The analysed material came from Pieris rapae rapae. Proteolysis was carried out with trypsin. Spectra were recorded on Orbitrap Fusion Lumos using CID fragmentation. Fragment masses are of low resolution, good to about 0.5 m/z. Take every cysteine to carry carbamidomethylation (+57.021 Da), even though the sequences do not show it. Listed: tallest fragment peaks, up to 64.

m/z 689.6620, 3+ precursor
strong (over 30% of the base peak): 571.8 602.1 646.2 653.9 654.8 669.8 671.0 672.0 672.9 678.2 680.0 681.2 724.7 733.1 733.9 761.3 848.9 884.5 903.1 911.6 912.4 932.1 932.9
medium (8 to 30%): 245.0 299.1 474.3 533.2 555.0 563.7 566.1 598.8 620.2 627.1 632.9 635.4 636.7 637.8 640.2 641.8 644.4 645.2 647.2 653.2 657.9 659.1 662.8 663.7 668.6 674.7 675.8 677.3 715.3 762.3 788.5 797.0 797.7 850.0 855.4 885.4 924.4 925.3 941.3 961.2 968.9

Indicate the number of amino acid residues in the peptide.
Length: 18 residues.

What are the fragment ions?
533.2 y(5) | 646.2 y(6) | 761.3 y(7) | 924.4 y(8) | 733.1 y(13)²⁺ | 797.7 y(14)²⁺ | 911.6 y(16)²⁺ | 968.9 y(17)²⁺ | 245.0 b(2) | 474.3 b(4) | 602.1 b(5) | 653.9 b(11)²⁺ | 961.2 b(17)²⁺ | 647.2 y(6) 13C | 762.3 y(7) 13C

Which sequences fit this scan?
  MLNDQPSKNDYDLSDIAK (99%)